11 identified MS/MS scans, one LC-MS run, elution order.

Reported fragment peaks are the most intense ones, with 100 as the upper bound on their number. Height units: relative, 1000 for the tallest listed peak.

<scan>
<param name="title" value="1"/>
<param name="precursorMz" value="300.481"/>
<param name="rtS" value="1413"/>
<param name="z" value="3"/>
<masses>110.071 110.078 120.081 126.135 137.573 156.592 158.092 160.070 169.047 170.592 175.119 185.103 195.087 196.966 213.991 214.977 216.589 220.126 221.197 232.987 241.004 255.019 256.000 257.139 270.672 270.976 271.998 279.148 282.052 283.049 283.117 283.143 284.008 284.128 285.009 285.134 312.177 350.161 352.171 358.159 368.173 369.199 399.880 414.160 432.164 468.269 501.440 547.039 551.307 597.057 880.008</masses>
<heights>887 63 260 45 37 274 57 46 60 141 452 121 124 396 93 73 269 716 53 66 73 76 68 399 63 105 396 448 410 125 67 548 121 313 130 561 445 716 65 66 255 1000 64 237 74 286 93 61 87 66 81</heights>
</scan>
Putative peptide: HFM(+15.99)VGHR
Confidence in the match: high
Intensity explained: 54% | Bond coverage: 5 of 6 | Order taken from the database: H1-F2
Peaks accounted for:
- y1, 175.119
- y2, 312.177
- y2(2+), 156.592
- y3, 369.199
- y3(2+), 185.103
- y4, 468.269
- b2, 285.134
- b3, 432.164
- b3(2+), 216.589
- y1-NH3, 158.092
- y3-NH3, 352.171
- y5-CH4SO, 551.307
- b3-CH4SO, 368.173
- b3-H2O, 414.160
- a2, 257.139
- precursor-CH4SO(3+), 279.148
- int(GH), 195.087
- imm(H), 110.071
- imm(F), 120.081

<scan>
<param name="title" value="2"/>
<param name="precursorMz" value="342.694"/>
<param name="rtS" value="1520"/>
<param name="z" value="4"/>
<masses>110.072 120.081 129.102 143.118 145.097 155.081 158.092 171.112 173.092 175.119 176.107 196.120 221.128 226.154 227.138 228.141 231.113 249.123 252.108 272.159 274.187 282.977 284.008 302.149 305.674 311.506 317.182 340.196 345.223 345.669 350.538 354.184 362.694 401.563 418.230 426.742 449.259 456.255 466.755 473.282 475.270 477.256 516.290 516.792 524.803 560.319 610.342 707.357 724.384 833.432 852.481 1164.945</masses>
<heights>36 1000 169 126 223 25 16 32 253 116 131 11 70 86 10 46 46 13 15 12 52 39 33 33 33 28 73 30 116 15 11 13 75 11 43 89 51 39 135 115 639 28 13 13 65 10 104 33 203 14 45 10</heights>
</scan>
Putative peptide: FTAVPKNHQAVR
Confidence in the match: high
Intensity explained: 87% | Bond coverage: 10 of 11 | Order taken from the database: F1-T2
Peaks accounted for:
- y1, 175.119
- y2, 274.187
- y3, 345.223
- y4, 473.282
- y5, 610.342
- y5(2+), 305.674
- y6, 724.384
- y6(2+), 362.694
- y7, 852.481
- y7(2+), 426.742
- y8(2+), 475.270
- y8(3+), 317.182
- y9(2+), 524.803
- y10(2+), 560.319
- b2, 249.123
- y1-NH3, 158.092
- y4-NH3, 456.255
- y6-NH3, 707.357
- y6-NH3(2+), 354.184
- y7-NH3(2+), 418.230
- y8-NH3(2+), 466.755
- b2-H2O, 231.113
- b3-H2O, 302.149
- a2, 221.128
- int(AV-CO), 143.118
- int(TA-CO), 145.097
- int(TA-H2O), 155.081
- int(AV), 171.112
- int(TA), 173.092
- int(PK), 226.154
- int(NH), 252.108
- int(TAV), 272.159
- int(PKN), 340.196
- int(PKNH), 477.256
- imm(H), 110.072
- imm(F), 120.081

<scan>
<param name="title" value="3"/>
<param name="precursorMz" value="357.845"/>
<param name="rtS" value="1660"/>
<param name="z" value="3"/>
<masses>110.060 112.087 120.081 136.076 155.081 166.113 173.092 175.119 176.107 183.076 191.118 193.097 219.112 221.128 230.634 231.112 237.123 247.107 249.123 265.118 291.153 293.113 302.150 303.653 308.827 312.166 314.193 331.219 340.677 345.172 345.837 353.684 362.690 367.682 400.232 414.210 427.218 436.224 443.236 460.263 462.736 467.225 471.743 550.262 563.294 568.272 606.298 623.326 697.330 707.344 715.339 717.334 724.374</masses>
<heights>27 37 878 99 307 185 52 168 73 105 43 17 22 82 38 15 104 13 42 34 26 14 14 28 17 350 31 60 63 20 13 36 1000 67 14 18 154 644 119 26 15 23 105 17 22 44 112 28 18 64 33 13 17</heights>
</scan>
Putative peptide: EAFTYERR
Confidence in the match: high
Intensity explained: 86% | Bond coverage: 7 of 7 | Order taken from the database: none
Peaks accounted for:
- y1, 175.119
- y2, 331.219
- y2(2+), 166.113
- y3, 460.263
- y3(2+), 230.634
- y4, 623.326
- y4(2+), 312.166
- y5, 724.374
- y5(2+), 362.690
- y6(2+), 436.224
- y6(3+), 291.153
- y7(2+), 471.743
- y2-NH3, 314.193
- y3-NH3, 443.236
- y4-NH3, 606.298
- y4-NH3(2+), 303.653
- y5-NH3, 707.344
- y5-H2O(2+), 353.684
- y6-H2O(2+), 427.218
- y7-H2O(2+), 462.736
- b2-H2O, 183.076
- a2, 173.092
- int(AF-CO), 191.118
- int(AF), 219.112
- int(FT-CO), 221.128
- int(FT-H2O), 231.112
- int(TY-CO), 237.123
- int(TY-H2O), 247.107
- int(FT), 249.123
- int(TY), 265.118
- int(YE), 293.113
- int(TYER), 550.262
- imm(R-NH3), 112.087
- imm(F), 120.081
- imm(Y), 136.076

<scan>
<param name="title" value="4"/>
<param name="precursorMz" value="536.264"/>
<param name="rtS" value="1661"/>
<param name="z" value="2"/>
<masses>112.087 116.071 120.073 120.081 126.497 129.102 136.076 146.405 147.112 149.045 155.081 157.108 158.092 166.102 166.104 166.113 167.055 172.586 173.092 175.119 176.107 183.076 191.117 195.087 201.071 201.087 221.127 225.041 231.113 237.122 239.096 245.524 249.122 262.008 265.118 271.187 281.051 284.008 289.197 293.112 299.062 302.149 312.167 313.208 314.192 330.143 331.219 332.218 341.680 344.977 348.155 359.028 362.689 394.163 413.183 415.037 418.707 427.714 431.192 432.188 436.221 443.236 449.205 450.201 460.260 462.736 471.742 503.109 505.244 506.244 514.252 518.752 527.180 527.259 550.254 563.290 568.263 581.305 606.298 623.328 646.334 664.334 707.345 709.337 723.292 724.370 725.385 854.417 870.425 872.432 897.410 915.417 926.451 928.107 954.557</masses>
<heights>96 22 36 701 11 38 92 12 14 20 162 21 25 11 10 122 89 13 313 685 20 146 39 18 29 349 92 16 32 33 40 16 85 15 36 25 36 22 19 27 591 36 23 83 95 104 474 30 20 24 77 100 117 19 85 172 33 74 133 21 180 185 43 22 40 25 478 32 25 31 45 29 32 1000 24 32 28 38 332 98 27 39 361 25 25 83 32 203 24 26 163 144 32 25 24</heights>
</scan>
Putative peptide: EAFTYERR
Confidence in the match: high
Intensity explained: 73% | Bond coverage: 7 of 7 | Order taken from the database: none
Peaks accounted for:
- y1, 175.119
- y2, 331.219
- y3, 460.260
- y4, 623.328
- y4(2+), 312.167
- y5, 724.370
- y5(2+), 362.689
- y6(2+), 436.221
- y7(2+), 471.742
- b2, 201.087
- b3, 348.155
- b4, 449.205
- b7, 897.410
- y1-H2O, 157.108
- y1-NH3, 158.092
- y2-H2O, 313.208
- y2-NH3, 314.192
- y3-NH3, 443.236
- y4-NH3, 606.298
- y5-NH3, 707.345
- y6-NH3, 854.417
- y6-NH3(2+), 427.714
- y7-H2O(2+), 462.736
- b2-H2O, 183.076
- b3-H2O, 330.143
- b4-H2O, 431.192
- b6-H2O, 723.292
- a2, 173.092
- precursor-H2O(2+), 527.259
- int(FT-CO), 221.127
- int(FT-H2O), 231.113
- int(TY-CO), 237.122
- int(FT), 249.122
- int(TY), 265.118
- int(YE), 293.112
- int(TYE), 394.163
- imm(R-NH3), 112.087
- imm(F), 120.081
- imm(Y), 136.076

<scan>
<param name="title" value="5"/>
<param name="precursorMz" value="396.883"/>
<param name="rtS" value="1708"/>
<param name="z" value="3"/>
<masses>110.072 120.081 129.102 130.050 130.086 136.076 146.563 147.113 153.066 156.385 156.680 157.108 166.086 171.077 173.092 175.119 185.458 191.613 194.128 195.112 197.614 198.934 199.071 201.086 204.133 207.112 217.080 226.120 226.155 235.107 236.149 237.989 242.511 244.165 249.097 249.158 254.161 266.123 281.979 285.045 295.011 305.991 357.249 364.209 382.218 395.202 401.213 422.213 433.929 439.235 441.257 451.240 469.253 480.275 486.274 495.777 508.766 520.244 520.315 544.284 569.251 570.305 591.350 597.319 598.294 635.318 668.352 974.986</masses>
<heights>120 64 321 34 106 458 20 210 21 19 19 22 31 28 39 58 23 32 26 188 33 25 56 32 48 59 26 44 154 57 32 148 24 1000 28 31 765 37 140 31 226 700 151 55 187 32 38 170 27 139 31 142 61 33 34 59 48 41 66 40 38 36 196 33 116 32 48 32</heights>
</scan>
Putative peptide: RPQSQ(+0.98)AYIPK
Confidence in the match: high
Intensity explained: 59% | Bond coverage: 8 of 9 | Order taken from the database: R1-P2
Peaks accounted for:
- y1, 147.113
- y2, 244.165
- y3, 357.249
- y4, 520.315
- y5, 591.350
- b2, 254.161
- b3, 382.218
- b3(2+), 191.613
- b4, 469.253
- b5, 598.294
- y1-H2O, 129.102
- y1-NH3, 130.086
- y2-H2O, 226.155
- b2-H2O, 236.149
- b3-H2O, 364.209
- b4-H2O, 451.240
- a4, 441.257
- int(Q(+0.98)A-CO), 173.092
- int(SQ(+0.98)-H2O), 199.071
- int(Q(+0.98)A), 201.086
- int(AY-CO), 207.112
- int(SQ(+0.98)), 217.080
- int(PQ), 226.120
- int(AY), 235.107
- imm(Y), 136.076

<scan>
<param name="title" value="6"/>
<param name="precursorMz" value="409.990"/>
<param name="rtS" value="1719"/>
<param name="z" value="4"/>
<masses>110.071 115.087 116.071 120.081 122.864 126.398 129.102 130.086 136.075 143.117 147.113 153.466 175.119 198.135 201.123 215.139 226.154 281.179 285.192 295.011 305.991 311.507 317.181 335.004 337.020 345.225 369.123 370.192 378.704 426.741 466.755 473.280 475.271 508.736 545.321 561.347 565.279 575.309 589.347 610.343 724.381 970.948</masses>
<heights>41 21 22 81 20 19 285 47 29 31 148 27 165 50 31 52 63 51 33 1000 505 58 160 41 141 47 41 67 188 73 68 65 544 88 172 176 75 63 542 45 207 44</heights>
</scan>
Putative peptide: LRFTAVPKNHQAVR
Confidence in the match: high
Intensity explained: 39% | Bond coverage: 8 of 13 | Order taken from the database: L1-A5, A12-V13
Peaks accounted for:
- y1, 175.119
- y3, 345.225
- y4, 473.280
- y5, 610.343
- y6, 724.381
- y7(2+), 426.741
- y8(2+), 475.271
- y8(3+), 317.181
- b5, 589.347
- y8-NH3(2+), 466.755
- a5, 561.347
- imm(H), 110.071
- imm(F), 120.081

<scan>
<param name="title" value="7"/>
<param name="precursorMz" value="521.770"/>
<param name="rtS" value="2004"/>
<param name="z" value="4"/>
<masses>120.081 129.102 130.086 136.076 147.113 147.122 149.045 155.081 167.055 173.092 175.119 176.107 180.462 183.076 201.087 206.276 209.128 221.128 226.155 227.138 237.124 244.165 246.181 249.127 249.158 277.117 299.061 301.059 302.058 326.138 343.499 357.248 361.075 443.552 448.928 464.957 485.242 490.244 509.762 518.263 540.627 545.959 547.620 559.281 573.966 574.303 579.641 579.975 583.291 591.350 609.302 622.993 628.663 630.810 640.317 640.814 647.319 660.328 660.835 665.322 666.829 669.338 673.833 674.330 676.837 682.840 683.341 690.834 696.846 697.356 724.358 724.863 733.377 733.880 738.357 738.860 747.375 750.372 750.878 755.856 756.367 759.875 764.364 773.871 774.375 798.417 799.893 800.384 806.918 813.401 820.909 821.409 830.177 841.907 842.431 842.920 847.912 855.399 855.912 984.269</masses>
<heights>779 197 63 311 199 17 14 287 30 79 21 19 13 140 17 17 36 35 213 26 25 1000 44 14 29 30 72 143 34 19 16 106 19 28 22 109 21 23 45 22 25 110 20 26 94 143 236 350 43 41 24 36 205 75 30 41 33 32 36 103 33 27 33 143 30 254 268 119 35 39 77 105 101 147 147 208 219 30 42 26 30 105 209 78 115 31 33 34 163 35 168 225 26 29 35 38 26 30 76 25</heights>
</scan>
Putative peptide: EAFTYERRPQSQAYIPK
Confidence in the match: high
Intensity explained: 51% | Bond coverage: 7 of 16 | Order taken from the database: E1-A2, Y5-Q12, A13-Y14
Peaks accounted for:
- y1, 147.113
- y2, 244.165
- y3, 357.248
- y5, 591.350
- y13(3+), 545.959
- y14(3+), 579.641
- y15(3+), 628.663
- b2, 201.087
- y1-H2O, 129.102
- y1-NH3, 130.086
- y2-H2O, 226.155
- y2-NH3, 227.138
- b2-H2O, 183.076
- b10-H2O(2+), 630.810
- b11-H2O(2+), 674.330
- b12-H2O(2+), 738.357
- b13-H2O(2+), 773.871
- b14-H2O(2+), 855.399
- a2, 173.092
- imm(F), 120.081
- imm(Y), 136.076
- y14(3+) M+1, 579.975
- b12-H2O(2+) M+1, 738.860
- b13-H2O(2+) M+1, 774.375

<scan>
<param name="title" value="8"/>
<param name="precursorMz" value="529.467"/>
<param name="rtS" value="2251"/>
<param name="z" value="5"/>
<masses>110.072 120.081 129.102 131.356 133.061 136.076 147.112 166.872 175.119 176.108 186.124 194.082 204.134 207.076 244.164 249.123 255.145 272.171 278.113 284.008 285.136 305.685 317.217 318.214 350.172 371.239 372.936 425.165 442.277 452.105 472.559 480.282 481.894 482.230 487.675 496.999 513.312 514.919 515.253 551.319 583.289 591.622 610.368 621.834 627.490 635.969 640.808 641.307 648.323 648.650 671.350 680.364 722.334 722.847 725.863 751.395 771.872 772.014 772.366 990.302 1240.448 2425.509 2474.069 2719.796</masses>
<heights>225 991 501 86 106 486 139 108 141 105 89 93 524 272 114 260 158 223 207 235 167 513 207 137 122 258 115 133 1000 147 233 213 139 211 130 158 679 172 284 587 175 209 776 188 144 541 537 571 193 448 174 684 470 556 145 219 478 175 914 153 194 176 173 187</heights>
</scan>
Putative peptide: HFM(+15.99)VGHRVHYYVFTDQPAAVPR
Confidence in the match: high
Intensity explained: 49% | Bond coverage: 11 of 21 | Order taken from the database: H1-F2, M3-Y10, F13-D15
Peaks accounted for:
- y1, 175.119
- y2, 272.171
- y3, 371.239
- y3(2+), 186.124
- y4, 442.277
- y5, 513.312
- y6, 610.368
- y6(2+), 305.685
- b2, 285.136
- b10(2+), 640.808
- b11(2+), 722.334
- b11(3+), 481.894
- b12(2+), 771.872
- b12(3+), 514.919
- b15(3+), 635.969
- y2-NH3, 255.145
- b8-NH3(2+), 482.230
- int(FT), 249.123
- imm(H), 110.072
- imm(F), 120.081
- imm(Y), 136.076
- b12(3+) M+1, 515.253
- b10(2+) M+1, 641.307

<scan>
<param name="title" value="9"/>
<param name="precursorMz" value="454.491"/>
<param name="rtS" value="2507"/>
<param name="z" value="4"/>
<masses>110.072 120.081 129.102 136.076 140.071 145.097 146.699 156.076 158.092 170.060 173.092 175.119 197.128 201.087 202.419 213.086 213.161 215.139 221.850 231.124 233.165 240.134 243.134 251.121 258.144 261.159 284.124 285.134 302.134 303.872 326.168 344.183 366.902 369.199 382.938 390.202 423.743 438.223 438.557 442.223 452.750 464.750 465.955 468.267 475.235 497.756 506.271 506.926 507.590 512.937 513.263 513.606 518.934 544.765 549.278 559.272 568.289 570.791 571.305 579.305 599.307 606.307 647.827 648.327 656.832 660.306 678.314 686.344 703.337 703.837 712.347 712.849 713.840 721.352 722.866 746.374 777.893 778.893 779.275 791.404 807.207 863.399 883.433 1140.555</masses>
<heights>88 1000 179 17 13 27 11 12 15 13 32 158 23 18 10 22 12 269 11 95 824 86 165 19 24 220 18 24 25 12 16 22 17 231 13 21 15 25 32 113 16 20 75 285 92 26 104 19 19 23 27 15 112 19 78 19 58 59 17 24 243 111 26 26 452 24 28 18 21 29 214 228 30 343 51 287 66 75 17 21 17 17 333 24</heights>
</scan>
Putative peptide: LFLETAEKHFMVGHR
Confidence in the match: high
Intensity explained: 82% | Bond coverage: 12 of 14 | Order taken from the database: L1-F2, G13-H14
Peaks accounted for:
- y1, 175.119
- y3, 369.199
- y4, 468.267
- y5, 599.307
- y6, 746.374
- y7, 883.433
- y7(2+), 442.223
- y8(2+), 506.271
- y9(2+), 570.791
- y10(2+), 606.307
- y11(2+), 656.832
- y11(3+), 438.223
- y12(2+), 721.352
- y13(2+), 777.893
- y13(3+), 518.934
- b2, 261.159
- y1-NH3, 158.092
- y8-NH3(2+), 497.756
- y11-H2O(2+), 647.827
- y12-H2O(2+), 712.347
- a2, 233.165
- int(TA-CO), 145.097
- int(TA), 173.092
- int(AE), 201.087
- int(LE-CO), 215.139
- int(EK-H2O), 240.134
- int(LE), 243.134
- int(EK), 258.144
- int(ETA-H2O), 284.124
- int(HF), 285.134
- int(ETA), 302.134
- int(LET-H2O), 326.168
- int(LET), 344.183
- int(FLE), 390.202
- imm(H), 110.072
- imm(F), 120.081
- y11(3+) M+1, 438.557
- y11-H2O(2+) M+1, 648.327
- y12-H2O(2+) M+1, 712.849

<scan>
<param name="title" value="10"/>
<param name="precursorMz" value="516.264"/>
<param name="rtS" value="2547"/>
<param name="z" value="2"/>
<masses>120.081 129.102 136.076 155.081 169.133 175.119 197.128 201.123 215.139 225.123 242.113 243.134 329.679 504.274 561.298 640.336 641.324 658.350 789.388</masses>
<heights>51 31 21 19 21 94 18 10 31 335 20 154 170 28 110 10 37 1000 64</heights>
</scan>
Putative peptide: (+42.01)-SLMPGSLER
Confidence in the match: high
Intensity explained: 94% | Bond coverage: 5 of 8 | Order taken from the database: S1-L2, S6-E8
Peaks accounted for:
- y1, 175.119
- y4, 504.274
- y5, 561.298
- y6, 658.350
- y6(2+), 329.679
- y7, 789.388
- b2, 243.134
- y6-H2O, 640.336
- y6-NH3, 641.324
- b2-H2O, 225.123
- a2, 215.139
- int(PG), 155.081
- int(SL), 201.123
- int(PGS), 242.113

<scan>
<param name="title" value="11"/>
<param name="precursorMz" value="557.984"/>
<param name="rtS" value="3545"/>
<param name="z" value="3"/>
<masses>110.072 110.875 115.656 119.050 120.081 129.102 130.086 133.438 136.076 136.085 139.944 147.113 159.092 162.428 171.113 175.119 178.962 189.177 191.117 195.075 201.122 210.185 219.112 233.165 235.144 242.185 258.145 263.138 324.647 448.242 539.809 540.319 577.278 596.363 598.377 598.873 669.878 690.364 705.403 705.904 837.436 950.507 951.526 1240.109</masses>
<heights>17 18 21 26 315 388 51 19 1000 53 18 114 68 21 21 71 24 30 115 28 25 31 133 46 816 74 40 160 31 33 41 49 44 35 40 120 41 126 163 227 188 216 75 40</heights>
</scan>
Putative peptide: YVAFLKLFLETAEK
Confidence in the match: high
Intensity explained: 83% | Bond coverage: 10 of 13 | Order taken from the database: Y1-V2, T11-E13
Peaks accounted for:
- y1, 147.113
- y4, 448.242
- y5, 577.278
- y6, 690.364
- y7, 837.436
- y8, 950.507
- y9(2+), 539.809
- y10(2+), 596.363
- y11(2+), 669.878
- y12(2+), 705.403
- b2, 263.138
- y1-H2O, 129.102
- y1-NH3, 130.086
- y2-H2O, 258.145
- a2, 235.144
- int(VA), 171.113
- int(AF-CO), 191.117
- int(AF), 219.112
- int(LK), 242.185
- imm(F), 120.081
- imm(Y), 136.076
- y12(2+) M+1, 705.904

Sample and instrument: Source species: Homo sapiens. Digestion protease: trypsin. The technique used to fragment the peptides was HCD.